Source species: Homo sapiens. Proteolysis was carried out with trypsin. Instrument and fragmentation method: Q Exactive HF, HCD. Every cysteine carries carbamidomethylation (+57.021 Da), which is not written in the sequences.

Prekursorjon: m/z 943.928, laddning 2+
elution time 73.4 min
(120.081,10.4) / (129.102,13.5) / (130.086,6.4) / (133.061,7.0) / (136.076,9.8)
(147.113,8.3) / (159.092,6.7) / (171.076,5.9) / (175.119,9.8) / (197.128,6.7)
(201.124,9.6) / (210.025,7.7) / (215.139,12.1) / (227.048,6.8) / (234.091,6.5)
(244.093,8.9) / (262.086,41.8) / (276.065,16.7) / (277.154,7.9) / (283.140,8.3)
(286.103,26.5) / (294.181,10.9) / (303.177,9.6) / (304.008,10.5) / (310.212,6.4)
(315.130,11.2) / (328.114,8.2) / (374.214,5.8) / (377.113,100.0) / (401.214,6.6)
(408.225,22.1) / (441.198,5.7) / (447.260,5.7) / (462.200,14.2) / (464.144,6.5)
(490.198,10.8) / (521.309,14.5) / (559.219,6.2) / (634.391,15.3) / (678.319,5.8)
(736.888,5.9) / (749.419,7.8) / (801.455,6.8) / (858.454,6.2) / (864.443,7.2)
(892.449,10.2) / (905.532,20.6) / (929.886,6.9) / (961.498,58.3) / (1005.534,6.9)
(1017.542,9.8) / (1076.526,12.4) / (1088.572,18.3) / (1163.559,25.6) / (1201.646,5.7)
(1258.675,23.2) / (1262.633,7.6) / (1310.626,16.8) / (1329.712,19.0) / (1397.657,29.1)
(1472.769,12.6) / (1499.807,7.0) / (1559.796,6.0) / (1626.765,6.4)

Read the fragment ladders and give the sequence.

Precursor m/z 943.928, charge 2+, neutral mass 1885.841 Da.

y series, read from the C-terminus, starting from water plus a proton (19.018):
y1 147.113: +128.095 = K
y2 294.181: +147.068 = F
y3 408.225: +114.044 = N
y4 521.309: +113.084 = L/I
y5 634.391: +113.082 = L/I
y6 749.419: +115.028 = D
y7 864.443: +115.024 = D
y8 961.498: +97.055 = P
y9 1076.526: +115.028 = D
y10 1163.559: +87.033 = S
y11 1310.626: +147.067 = F
y12 1397.657: +87.031 = S
The whole peptide (MH+) lies 489.19 above the last y ion, matching a stretch of undetermined residues

b series, N-terminal end first, starting from the mass of a proton (1.007):
b2 262.086: +261.079 = a gap (could be C(+57.02) + T, or M(+15.99) + N, in either order)
b3 377.113: +115.027 = D
b4 490.198: +113.085 = L/I

Sequence with mass gaps: [261.079 Da]DLSFSDPDDLLNFK. Each L may be isoleucine.

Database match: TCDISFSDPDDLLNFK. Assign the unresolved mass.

TC(+57.02) weighs 261.078, for the gap of 261.079.
Peptide mass: 1885.840 Da (calculated).

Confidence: 99%
What each peak is: 147.11 (y1) | 294.18 (y2) | 408.23 (y3) | 521.31 (y4) | 634.39 (y5) | 749.42 (y6) | 864.44 (y7) | 961.50 (y8) | 1076.53 (y9) | 1163.56 (y10) | 1310.63 (y11) | 1397.66 (y12) | 262.09 (b2) | 377.11 (b3) | 490.20 (b4) | 129.10 (y1-H2O) | 130.09 (y1-NH3) | 277.15 (y2-NH3) | 559.22 (b5-H2O) | 234.09 (a2) | 462.20 (a4) | 201.12 (internal IS) | 276.07 (internal CD) | 328.11 (internal DPD) | 441.20 (internal PDDL) | 120.08 (Imm-F)
Probably co-isolated: ITISPLQELTLYNPER (2+), giving 175.12 (y1) | 215.14 (b2) | 401.21 (y3) | 678.32 (y5) | 892.45 (y7) | 1005.53 (y8) | 1262.63 (y10) | 1472.77 (y12)